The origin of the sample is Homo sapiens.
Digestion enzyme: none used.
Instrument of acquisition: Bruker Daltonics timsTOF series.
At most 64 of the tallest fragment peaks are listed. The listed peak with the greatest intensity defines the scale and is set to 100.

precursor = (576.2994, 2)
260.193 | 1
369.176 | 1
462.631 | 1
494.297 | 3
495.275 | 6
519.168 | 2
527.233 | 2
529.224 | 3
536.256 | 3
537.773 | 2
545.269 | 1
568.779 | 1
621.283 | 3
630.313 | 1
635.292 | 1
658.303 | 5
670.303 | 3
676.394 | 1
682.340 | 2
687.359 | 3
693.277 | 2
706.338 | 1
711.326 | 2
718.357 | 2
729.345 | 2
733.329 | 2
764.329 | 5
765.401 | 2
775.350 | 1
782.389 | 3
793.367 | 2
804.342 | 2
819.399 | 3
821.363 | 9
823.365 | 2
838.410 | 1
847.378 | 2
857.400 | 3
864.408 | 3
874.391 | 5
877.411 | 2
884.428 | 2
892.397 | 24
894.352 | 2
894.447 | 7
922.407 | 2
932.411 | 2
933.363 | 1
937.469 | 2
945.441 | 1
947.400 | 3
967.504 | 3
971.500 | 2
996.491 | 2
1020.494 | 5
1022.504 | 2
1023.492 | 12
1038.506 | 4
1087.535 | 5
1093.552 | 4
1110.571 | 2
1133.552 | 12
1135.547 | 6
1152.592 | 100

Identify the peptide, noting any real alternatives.
KEEAAEYAKL
Conf.: 0.99

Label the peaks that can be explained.
260.19,y2
369.18,b3-H2O
494.30,y4
630.31,a6
658.30,b6
765.40,y7
793.37,a7
804.34,b7-NH3
821.36,b7
864.41,a8
874.39,b8-H2O
877.41,y8-NH3
892.40,b8
894.45,y8
1020.49,b9
1023.49,y9

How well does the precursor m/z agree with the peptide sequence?
A theoretical m/z of 576.3008 puts the error at -2.4 ppm.